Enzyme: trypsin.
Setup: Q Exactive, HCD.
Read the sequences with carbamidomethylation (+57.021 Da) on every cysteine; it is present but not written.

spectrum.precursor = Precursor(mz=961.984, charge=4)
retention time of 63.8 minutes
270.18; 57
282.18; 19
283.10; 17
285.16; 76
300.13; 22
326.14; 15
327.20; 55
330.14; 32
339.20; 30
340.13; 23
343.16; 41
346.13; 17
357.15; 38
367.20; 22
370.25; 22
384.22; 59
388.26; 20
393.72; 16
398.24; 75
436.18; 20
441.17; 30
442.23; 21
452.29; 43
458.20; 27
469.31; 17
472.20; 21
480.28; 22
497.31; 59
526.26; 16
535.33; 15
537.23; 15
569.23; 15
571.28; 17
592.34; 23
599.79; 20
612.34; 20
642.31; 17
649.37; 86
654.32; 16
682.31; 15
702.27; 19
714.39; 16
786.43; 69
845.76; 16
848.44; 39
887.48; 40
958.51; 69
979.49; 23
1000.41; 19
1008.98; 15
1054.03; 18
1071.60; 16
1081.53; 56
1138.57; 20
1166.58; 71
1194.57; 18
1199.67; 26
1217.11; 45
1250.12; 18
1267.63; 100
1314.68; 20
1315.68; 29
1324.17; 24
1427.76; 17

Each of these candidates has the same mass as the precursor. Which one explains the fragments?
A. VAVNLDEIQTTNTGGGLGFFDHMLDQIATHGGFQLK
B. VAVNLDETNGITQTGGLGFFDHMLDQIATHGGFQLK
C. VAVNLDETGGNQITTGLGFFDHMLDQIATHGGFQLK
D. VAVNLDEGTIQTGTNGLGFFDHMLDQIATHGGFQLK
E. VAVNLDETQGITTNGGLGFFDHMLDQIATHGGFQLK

Best fit: C
Matched b and y ions stand at 21 for A, 21 for B, 23 for C, 21 for D and 21 for E.

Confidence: 99%
Fragment assignments: {"y23^2+": 1267.63, "y6": 649.37, "int(AVN)": 285.16, "int(AVNL)": 398.24, "y21^2+": 1166.58, "y7": 786.43, "y9": 958.51, "b4": 384.22, "b5": 497.31, "b3": 270.18, "y19^2+": 1081.53, "int(VNL)": 327.20, "y22^2+": 1217.11, "int(NLD)": 343.16, "y8": 887.48, "y15^2+": 848.44, "int(GGNQ)": 357.15, "int(TGGN)": 330.14, "y12 isotope": 1315.68, "y24^2+": 1324.17, "y17^2+": 979.49, "y5": 592.34, "b4-NH3": 367.20, "int(GNQ)": 300.13, "b5-NH3": 480.28, "y3-H2O": 370.25, "int(NLDE)": 472.20, "int(VNLD)": 442.23, "y12": 1314.68, "y3": 388.26, "b6": 612.34, "int(DET)": 346.13, "y13": 1427.76, "a5": 469.31, "y10": 1071.60, "y13^2+": 714.39, "y7^2+": 393.72, "y4": 535.33}